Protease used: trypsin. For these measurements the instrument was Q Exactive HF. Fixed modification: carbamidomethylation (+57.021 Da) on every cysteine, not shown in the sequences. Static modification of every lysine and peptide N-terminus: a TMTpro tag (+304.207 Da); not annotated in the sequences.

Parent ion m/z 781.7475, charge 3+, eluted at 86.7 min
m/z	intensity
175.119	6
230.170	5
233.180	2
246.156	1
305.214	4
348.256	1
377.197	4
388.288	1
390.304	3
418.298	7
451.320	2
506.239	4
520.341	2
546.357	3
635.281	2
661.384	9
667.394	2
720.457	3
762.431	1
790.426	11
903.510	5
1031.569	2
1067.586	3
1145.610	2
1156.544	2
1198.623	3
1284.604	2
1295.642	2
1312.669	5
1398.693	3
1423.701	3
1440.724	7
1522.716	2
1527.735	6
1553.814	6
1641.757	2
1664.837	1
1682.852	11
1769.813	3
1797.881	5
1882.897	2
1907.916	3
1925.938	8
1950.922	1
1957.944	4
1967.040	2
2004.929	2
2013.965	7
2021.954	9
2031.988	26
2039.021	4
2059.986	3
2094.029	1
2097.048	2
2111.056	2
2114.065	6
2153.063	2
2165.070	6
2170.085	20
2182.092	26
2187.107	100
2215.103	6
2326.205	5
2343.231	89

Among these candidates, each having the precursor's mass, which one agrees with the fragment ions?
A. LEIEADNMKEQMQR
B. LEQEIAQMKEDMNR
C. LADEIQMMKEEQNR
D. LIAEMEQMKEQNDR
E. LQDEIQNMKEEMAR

E.

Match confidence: 0.99
Annotated peaks:
* 2343.23 = precursor
* 790.43 = b4
* 1682.85 = y11
* 661.38 = b3
* 1925.94 = y13
* 1440.72 = y9
* 418.30 = b1
* 175.12 = y1
* 1553.81 = y10
* 1312.67 = y8
* 903.51 = b5
* 1797.88 = y12
* 506.24 = y4
* 377.20 = y3
* 305.21 = cleaved tag
* 1423.70 = y9-17
* 1067.59 = y6
* 546.36 = b2
* 1198.62 = y7
* 1907.92 = y13-18
* 390.30 = a1
* 635.28 = y5
* 1967.04 = b11
* 1031.57 = b6
* 1145.61 = b7
* 1295.64 = y8-17
* 1664.84 = y11-18
* 246.16 = y2
* 762.43 = a4